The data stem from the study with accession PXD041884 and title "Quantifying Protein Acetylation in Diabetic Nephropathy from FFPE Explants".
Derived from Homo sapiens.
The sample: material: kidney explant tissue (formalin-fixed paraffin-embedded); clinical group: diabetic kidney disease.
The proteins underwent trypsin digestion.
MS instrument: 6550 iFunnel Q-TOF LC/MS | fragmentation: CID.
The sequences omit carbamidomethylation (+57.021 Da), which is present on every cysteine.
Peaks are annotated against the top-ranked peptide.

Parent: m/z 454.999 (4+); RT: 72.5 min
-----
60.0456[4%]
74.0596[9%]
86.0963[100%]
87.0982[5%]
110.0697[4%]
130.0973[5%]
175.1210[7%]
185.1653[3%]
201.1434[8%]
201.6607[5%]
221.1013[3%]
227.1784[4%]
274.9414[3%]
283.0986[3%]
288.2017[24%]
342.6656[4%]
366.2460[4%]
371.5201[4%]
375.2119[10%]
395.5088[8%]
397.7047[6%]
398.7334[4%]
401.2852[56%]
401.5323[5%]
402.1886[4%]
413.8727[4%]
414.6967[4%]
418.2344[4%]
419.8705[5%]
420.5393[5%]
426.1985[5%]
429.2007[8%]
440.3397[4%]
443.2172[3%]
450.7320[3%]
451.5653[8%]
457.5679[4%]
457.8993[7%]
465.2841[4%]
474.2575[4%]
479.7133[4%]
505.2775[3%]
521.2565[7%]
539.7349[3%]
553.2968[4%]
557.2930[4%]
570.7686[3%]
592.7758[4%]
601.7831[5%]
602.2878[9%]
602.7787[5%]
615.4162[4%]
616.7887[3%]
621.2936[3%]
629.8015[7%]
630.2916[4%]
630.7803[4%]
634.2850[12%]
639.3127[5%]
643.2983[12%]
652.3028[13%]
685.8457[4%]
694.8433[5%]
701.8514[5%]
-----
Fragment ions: nothing assigned
Assignment: unknown
Neutral mass: 1815.967 Da